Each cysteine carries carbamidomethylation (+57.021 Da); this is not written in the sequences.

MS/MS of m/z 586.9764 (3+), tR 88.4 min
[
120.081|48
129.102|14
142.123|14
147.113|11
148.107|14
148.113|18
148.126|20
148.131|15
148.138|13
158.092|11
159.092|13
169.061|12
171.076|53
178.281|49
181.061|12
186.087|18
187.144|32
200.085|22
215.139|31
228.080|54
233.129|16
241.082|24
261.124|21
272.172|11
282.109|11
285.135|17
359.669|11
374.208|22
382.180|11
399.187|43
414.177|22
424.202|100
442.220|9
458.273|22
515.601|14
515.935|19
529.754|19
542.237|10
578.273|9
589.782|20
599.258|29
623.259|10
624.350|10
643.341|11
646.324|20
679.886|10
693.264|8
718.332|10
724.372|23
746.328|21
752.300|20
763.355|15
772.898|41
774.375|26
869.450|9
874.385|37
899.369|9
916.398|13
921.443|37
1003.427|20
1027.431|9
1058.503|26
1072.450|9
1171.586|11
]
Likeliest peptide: ITPYLLHFSNDSVPR [almost certain]
Molecular formula: C81H123N21O23
Theoretical neutral mass: 1757.9101 Da
Share of listed intensity explained: 33%
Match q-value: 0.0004
Neutral mass: 1757.907 Da
Stretches of unproven order: I1-T2, Y4-L5, S9-D11, S12-V13, P14-R15
Matched peaks: y2 at 272.172; y4 at 458.273; y7 at 774.375; y8 at 921.443; y9 at 1058.503; y9^2 at 529.754; y10 at 1171.586; y12^2 at 724.372; y13^2 at 772.898; y13^3 at 515.601; b2 at 215.139; y1-17 at 158.092; a2 at 187.144; internal PYL at 374.208; internal DSVP at 399.187; internal PYLLH at 624.350; immonium F at 120.081; y13^3 iso1 at 515.935

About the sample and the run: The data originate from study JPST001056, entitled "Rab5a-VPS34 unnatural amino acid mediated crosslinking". Source species: Homo sapiens. The study maps where GTP-bound Rab5a binds the human VPS34 lipid kinase complex II, using a Rab5a mutant carrying the crosslinking unnatural amino acid BrCO6K at position 84. Purified VPS34 alone or complex II was incubated with Rab5a-GTP-BrCO6K. The crosslinked gel band near 126 kDa from each reaction was analysed by LC-MS/MS to identify crosslinked residues. Experimental condition: material: SDS-PAGE gel band of crosslinked product (~126 kDa); treatment: crosslinking with Rab5a(Q79L)-GTP carrying BrCO6K at position 84; crosslinking partner: VPS34 complex II. The digestion used trypsin. Analysis was carried out on Orbitrap Fusion Lumos.